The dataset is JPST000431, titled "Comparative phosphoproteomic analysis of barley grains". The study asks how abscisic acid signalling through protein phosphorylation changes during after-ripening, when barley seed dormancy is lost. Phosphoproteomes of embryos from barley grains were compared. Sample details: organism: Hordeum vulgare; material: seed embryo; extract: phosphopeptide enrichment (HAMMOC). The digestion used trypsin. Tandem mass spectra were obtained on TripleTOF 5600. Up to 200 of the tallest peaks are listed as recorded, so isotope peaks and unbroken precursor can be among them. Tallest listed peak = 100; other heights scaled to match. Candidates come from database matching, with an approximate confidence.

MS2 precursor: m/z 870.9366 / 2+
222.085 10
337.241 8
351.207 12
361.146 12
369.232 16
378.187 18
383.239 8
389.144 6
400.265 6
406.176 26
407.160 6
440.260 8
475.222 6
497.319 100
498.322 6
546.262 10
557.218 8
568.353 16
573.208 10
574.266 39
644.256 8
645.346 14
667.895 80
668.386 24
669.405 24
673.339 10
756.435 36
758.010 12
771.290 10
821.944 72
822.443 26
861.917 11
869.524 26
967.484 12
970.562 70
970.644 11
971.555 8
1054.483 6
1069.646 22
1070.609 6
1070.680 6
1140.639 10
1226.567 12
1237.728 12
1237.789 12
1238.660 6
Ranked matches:
#1 [Gln->pyro-Glu]-QQS[Phospho]PPAVTLSTAPPRK 99%
Monoisotopic mass: 1739.8608 Da; Share of listed intensity explained: 67%; Cleavages seen: 9 of 15; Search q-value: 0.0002; Neutral mass: 1739.859 Da; Residues the ladder does not order: Q1-S3, P5-A6, T8-L9, P14-K16
Explained peaks:
b2-H2O: 222.09
y3-NH3: 383.24
y3: 400.27
b4-H3PO4: 406.18
y4: 497.32
y4 13C: 498.32
y5: 568.35
b6-H3PO4: 574.27
y13++: 667.90
y6: 669.41
b7-H3PO4: 673.34
y7: 756.44
p-H3PO4++: 821.94
p-H3PO4++ 13C: 822.44
p-H2O++: 861.92
y9: 970.56
y10: 1069.65
b12-H2O: 1226.57
y12: 1237.73